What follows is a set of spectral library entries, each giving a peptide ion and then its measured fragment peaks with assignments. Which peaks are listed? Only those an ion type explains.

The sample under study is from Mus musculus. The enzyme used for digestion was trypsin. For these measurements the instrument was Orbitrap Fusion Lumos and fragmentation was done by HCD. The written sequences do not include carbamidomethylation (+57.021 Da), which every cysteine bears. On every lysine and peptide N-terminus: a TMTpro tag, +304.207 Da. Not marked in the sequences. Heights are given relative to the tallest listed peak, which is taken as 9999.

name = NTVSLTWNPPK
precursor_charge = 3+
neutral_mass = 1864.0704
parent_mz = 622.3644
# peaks
159.092	7206 <imm(W)>
260.140	529 <internal-TW-CO>
274.691	3044 <y2^2>
284.161	947 <internal-SLT-H2O>
288.134	679 <internal-TW>
301.130	702 <internal-WN>
302.172	316 <internal-SLT>
305.215	893 <whole tag>
323.217	6215 <y3^2>
401.243	659 <internal-TVSL>
402.178	309 <internal-TWN>
419.258	971 <b1>
451.321	5693 <y1>
502.295	264 <b2-H2O>
520.306	2732 <b2>
548.374	9999 <y2>
591.381	693 <a3>
601.366	311 <b3-H2O>
619.375	3823 <b3>
627.417	617 <y3-H2O>
645.427	9574 <y3>
688.396	2612 <b4-H2O>
706.407	4211 <b4>
742.443	366 <y4-NH3>
759.471	925 <y4>
791.496	439 <a5>
801.481	1511 <b5-H2O>
819.492	2756 <b5>
892.549	393 <a6>
902.529	4233 <b6-H2O>
920.540	4196 <b6>
1220.664	698 <b8>
END
Certainty: 0.99

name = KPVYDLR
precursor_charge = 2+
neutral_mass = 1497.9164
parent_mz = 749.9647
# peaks
136.076	264 <imm(Y)>
158.092	299 <y1-NH3>
175.119	2029 <y1>
271.177	392 <y2-NH3>
288.203	9999 <y2>
305.215	707 <whole tag>
403.230	271 <y3>
475.219	233 <internal-PVYD>
566.295	331 <y4>
606.369	750 <b5^2>
709.523	320 <a1>
737.519	2238 <b1>
741.452	719 <prec-NH3^2>
762.416	1311 <y6>
1211.729	2132 <b5>
END
Certainty: 0.99